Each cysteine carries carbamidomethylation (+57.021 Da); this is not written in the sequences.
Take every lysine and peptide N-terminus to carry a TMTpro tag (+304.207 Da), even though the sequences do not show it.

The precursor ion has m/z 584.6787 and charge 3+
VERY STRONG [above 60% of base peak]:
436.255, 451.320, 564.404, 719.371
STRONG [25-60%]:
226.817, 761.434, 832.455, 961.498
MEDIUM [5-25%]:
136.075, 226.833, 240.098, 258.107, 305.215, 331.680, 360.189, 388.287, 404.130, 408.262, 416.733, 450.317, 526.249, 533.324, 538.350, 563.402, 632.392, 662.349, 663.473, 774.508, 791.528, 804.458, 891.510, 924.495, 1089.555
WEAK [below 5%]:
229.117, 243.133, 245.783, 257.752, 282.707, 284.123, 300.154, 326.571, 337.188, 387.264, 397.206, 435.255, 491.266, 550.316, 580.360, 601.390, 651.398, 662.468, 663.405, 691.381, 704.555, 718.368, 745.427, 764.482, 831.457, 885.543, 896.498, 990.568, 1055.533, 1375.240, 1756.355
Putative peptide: MPEGLEQVLK (99%)
Modifications: only the fixed ones; Molecular formula: C66[13C]14H136N14[15N]4O22S; Bonds covered: 8 of 9; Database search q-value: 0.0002; From protein: Secreted protein (Bd3835, Q6MGT6); Species: Bdellovibrio bacteriovorus; Neutral mass: 1751.014 Da
Interpreted peaks: int(EQ-18) = 240.098; int(LE) = 243.133; int(EQ) = 258.107; y2^2 = 282.707; int(PEG) = 284.123; int(EGL) = 300.154; intact tag = 305.215; int(PEGL) = 397.206; a1 = 408.262; b1 = 436.255; y1 = 451.320; int(PEGLE) = 526.249; y2 = 564.404; b3 = 662.349; y3 = 663.473; a4 = 691.381; b4 = 719.371; y4-17 = 774.508; y4 = 791.528; a5 = 804.458; b5 = 832.455; b6 = 961.498; b7 = 1089.555

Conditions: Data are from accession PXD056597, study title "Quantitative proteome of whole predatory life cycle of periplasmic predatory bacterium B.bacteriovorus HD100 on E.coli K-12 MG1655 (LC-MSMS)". The sample was obtained from Bdellovibrio bacteriovorus HD100. Experimental condition: strain: HD100 and K-12 MG1655; material: cell pellet; genotype: wild type; medium: Ca/HEPES buffer. Proteins were cut into peptides with trypsin. Which instrument? Orbitrap Fusion Lumos.